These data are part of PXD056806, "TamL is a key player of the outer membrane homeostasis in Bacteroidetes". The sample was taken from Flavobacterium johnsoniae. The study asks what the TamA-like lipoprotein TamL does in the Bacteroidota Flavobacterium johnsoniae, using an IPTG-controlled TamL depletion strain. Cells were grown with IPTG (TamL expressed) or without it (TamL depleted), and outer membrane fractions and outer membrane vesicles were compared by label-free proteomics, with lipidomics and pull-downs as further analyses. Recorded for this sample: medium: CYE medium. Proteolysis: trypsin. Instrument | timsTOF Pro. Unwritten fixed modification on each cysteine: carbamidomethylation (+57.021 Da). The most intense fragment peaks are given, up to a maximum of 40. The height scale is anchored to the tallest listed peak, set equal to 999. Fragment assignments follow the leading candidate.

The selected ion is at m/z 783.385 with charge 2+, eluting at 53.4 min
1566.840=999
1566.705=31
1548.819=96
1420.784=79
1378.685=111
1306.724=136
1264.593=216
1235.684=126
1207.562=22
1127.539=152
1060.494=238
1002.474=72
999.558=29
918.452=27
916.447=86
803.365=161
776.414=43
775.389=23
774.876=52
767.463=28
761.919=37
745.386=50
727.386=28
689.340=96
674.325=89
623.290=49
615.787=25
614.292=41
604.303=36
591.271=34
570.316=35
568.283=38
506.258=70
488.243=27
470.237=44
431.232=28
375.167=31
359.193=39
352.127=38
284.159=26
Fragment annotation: b3-H2O = 284.159, b4 = 359.193, b5-H2O = 488.243, b5 = 506.258, y6 = 674.325, y13^2+ = 689.340, b8-H2O = 745.386, parent-NH3^2+ = 774.876, y7 = 803.365, y8 = 916.447, b10-H2O = 1002.474, y10 = 1060.494, y11 = 1207.562, y12 = 1264.593
Proposed sequence: STIGFGSLEQGANER
Confidence: 99%
Mods: none
Elemental formula: C65H104N20O25
Calculated monoisotopic mass: 1564.7481 Da
Backbone bonds with an ion: 7 of 14
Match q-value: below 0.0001
Stretches of unproven order: S1-T2, G6-S7, Q10-R15
Another precursor seems to contribute: RPIDGLIAYHVANQ (2+, m/z 783.92): y5 = 568.283, b9 = 999.558, b11 = 1235.684, b12 = 1306.724